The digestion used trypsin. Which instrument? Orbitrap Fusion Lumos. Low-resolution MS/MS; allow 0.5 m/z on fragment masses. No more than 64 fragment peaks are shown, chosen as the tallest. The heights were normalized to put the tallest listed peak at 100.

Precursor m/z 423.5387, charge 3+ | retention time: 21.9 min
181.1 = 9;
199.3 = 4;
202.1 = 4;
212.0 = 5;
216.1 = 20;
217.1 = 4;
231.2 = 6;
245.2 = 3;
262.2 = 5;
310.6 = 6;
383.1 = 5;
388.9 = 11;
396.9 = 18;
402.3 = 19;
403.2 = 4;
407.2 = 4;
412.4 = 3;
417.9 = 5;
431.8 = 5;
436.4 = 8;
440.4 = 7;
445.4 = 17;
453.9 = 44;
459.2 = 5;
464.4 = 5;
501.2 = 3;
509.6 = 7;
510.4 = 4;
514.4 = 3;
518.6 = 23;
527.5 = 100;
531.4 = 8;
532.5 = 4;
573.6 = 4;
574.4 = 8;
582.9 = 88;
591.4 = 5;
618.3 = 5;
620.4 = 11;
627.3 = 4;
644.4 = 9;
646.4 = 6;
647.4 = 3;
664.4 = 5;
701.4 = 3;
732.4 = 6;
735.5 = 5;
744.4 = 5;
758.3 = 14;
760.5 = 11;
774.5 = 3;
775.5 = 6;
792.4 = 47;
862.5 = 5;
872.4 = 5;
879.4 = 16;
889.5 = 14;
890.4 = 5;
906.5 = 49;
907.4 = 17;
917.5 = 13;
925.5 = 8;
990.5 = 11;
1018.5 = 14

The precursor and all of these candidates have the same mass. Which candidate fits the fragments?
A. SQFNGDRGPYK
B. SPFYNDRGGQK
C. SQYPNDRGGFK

Final answer: A, SQFNGDRGPYK.

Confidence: high, 99%
Marked peaks: y(9)^2+ 527.5; y(8) 906.5; y(7) 792.4; y(8)^2+ 453.9; b(2) 216.1; y(7)^2+ 396.9; y(8) isotope 907.4; y(8)-NH3 889.5; y(5) 620.4; y(10)^2+ 591.4; b(4)-H2O 459.2; y(6) 735.5; y(8)-NH3 isotope 890.4; b(8) 862.5; y(4) 464.4; b(8)^2+ 431.8; y(3) 407.2